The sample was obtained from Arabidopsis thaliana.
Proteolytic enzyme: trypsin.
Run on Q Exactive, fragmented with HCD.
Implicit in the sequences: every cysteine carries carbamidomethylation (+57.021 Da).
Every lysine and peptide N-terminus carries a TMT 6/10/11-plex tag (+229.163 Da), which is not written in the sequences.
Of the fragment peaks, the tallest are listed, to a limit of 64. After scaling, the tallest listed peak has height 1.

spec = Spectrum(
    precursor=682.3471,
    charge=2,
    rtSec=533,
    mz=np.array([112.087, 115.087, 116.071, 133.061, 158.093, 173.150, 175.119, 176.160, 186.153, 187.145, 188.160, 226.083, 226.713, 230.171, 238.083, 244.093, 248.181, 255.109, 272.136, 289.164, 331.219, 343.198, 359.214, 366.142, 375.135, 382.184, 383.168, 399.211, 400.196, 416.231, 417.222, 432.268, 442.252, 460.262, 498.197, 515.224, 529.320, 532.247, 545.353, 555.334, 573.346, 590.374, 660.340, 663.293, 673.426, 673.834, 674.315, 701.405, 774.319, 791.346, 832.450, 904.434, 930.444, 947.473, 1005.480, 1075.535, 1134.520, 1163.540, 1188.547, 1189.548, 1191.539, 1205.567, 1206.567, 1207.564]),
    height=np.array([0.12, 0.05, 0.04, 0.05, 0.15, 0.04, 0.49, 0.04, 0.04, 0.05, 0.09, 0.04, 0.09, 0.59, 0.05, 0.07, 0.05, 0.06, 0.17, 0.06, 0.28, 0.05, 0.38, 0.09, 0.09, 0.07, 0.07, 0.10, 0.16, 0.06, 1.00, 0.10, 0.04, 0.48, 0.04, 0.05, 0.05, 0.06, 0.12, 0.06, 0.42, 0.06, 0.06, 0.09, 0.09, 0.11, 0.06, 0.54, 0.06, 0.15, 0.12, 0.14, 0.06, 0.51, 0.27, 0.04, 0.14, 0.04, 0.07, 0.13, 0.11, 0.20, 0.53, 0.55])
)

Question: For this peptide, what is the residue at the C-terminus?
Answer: Arginine, R.

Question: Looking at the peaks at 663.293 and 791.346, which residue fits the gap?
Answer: gap=128.053; residue=glutamine (Q); residue mass=128.059

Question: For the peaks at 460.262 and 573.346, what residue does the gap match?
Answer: The gap amounts to 113.084; the matching residue is leucine or isoleucine (L/I) at residue mass 113.084.

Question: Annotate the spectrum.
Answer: y1+ at 175.12, y2+ at 289.16, y3+ at 417.22, y4+ at 532.25, y5+ at 663.29, y6+ at 791.35, y7+ at 904.43, y8+ at 1005.48, b1+ at 359.21, b2+ at 460.26, b3+ at 573.35, b4+ at 701.41, b5+ at 832.45, b6+ at 947.47, b7+ at 1075.54, y1-NH3+ at 158.09, y2-NH3+ at 272.14, y3-H2O+ at 399.21, y3-NH3+ at 400.20, y4-NH3+ at 515.22, y6-NH3+ at 774.32, b2-H2O+ at 442.25, b3-H2O+ at 555.33, b6-NH3+ at 930.44, a1+ at 331.22, a2+ at 432.27, a3+ at 545.35, parent-NH3++ at 673.83, internal-DQ at 244.09, internal-TIQ at 343.20, internal-QMD at 375.14, imm. R-NH3 at 112.09, intact tag at 230.17

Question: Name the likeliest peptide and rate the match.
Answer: ETIQMDQNR
Probability: 90%

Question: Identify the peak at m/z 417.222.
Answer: Ion y3+ is the peak at m/z 417.222: the last 3 residues (QNR), charge 1+.

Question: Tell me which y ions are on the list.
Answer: y1, y2, y3, y4, y5, y6, y7 and y8.

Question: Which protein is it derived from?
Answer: ER membrane protein complex subunit 1 (AT9943_LOCUS18901, A0A7G2FBW7), residues 907 to 915 (other genes whose proteins hold it: 3).

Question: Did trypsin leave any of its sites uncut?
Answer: Missed sites: 0.